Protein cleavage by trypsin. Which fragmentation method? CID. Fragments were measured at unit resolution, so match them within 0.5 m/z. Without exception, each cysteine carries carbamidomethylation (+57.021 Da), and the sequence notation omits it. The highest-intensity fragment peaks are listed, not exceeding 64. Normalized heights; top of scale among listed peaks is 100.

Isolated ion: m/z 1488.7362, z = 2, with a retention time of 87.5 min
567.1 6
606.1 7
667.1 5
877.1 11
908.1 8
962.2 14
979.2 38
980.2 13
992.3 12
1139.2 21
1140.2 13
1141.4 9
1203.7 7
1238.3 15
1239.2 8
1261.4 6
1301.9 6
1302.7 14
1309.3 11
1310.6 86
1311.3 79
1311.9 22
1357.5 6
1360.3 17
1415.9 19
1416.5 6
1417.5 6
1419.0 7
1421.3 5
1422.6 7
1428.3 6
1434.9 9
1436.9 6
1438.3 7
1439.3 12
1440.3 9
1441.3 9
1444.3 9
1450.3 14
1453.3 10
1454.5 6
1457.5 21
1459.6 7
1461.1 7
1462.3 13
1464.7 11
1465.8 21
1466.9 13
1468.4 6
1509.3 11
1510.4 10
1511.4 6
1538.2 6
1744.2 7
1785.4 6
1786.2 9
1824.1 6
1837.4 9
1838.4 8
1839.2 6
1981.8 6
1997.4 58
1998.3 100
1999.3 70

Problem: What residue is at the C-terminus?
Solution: It is lysine (K).

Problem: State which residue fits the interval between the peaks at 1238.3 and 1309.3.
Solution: A residue mass of 71.0, that of alanine (A), matches the observed gap of 71.0.

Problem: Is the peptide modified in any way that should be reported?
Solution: No.

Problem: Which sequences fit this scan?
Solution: AGEVPLVGNAAPDFEAEAVFDQEFINVK
Assignment confidence: high, 99%

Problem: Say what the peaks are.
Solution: 567.1 is b6; 877.1 is y7; 908.1 is b10; 962.2 is b11-NH3; 979.2 is b11; 980.2 is b11 iso1; 992.3 is y8; 1139.2 is y9; 1140.2 is y9 iso1; 1238.3 is y10; 1239.2 is y10 iso1; 1309.3 is y11; 1310.6 is y24++; 1360.3 is y25++; 1438.3 is y12; 1450.3 is b15-NH3; 1453.3 is y27++; 1509.3 is y13; 1510.4 is y13 iso1

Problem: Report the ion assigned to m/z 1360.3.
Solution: What appears at m/z 1360.3 is y25++, namely the last 25 residues (VPLVGNAAPDFEAEAVFDQEFINVK), charge 2+.

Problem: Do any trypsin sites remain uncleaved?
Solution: Missed sites: 0.

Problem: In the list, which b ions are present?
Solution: b6, b10 and b11.

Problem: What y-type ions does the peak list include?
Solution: y7, y8, y9, y10, y11, y12, y13, y24, y25 and y27.